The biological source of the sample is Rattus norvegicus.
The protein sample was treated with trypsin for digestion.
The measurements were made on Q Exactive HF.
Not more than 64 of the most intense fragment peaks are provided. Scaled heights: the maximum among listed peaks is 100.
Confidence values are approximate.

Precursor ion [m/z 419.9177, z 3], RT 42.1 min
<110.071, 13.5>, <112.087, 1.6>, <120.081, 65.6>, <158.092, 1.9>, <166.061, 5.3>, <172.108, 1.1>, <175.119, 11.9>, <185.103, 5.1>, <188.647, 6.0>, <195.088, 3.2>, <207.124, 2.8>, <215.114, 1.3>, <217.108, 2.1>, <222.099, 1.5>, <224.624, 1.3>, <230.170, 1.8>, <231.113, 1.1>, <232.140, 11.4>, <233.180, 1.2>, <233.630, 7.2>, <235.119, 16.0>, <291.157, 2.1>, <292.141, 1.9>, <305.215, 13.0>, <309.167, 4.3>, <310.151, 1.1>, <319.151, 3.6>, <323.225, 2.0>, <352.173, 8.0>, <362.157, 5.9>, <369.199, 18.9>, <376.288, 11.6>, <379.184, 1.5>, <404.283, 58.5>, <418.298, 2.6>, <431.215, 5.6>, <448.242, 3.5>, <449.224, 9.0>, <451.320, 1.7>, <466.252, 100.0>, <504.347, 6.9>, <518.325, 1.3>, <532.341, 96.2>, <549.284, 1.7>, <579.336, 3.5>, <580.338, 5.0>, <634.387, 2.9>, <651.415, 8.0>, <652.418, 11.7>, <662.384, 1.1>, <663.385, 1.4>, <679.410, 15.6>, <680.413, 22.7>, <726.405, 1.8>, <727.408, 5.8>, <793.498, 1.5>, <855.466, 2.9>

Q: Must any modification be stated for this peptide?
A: Yes. Modification(s): a TMTpro tag on the N-terminus.

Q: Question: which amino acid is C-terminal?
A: R, arginine.

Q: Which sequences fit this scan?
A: [+304.2071]-VQFLPHGR (confidence 0.99)

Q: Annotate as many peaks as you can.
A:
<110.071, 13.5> immonium H, <112.087, 1.6> immonium R-NH3, <120.081, 65.6> immonium F, <158.092, 1.9> y1-NH3, <166.061, 5.3> ?, <172.108, 1.1> ?, <175.119, 11.9> y1, <185.103, 5.1> y3^2+, <188.647, 6.0> ?, <195.088, 3.2> int(HG), <207.124, 2.8> int(PH-CO), <215.114, 1.3> y2-NH3, <217.108, 2.1> ?, <222.099, 1.5> ?, <224.624, 1.3> ?, <230.170, 1.8> ?, <231.113, 1.1> ?, <232.140, 11.4> y2, <233.180, 1.2> ?, <233.630, 7.2> y4^2+, <235.119, 16.0> int(PH), <291.157, 2.1> ?, <292.141, 1.9> int(PHG), <305.215, 13.0> intact tag, <309.167, 4.3> ?, <310.151, 1.1> ?, <319.151, 3.6> ?, <323.225, 2.0> ?, <352.173, 8.0> y3-NH3, <362.157, 5.9> ?, <369.199, 18.9> y3, <376.288, 11.6> a1, <379.184, 1.5> ?, <404.283, 58.5> b1, <418.298, 2.6> ?, <431.215, 5.6> ?, <448.242, 3.5> y4-H2O, <449.224, 9.0> y4-NH3, <451.320, 1.7> ?, <466.252, 100.0> y4, <504.347, 6.9> a2, <518.325, 1.3> ?, <532.341, 96.2> b2, <549.284, 1.7> ?, <579.336, 3.5> y5, <580.338, 5.0> ?, <634.387, 2.9> ?, <651.415, 8.0> a3, <652.418, 11.7> ?, <662.384, 1.1> b3-NH3, <663.385, 1.4> ?, <679.410, 15.6> b3, <680.413, 22.7> ?, <726.405, 1.8> y6, <727.408, 5.8> ?, <793.498, 1.5> ?, <855.466, 2.9> ?

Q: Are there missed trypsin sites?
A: Zero.

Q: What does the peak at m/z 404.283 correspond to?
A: The ion observed at m/z 404.283 is b1. It represents the first residue (V), charge 1+.

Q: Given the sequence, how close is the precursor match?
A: Expected m/z 419.9178; deviation -0.1 ppm.

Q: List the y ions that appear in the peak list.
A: y1, y2, y3, y4, y5 and y6.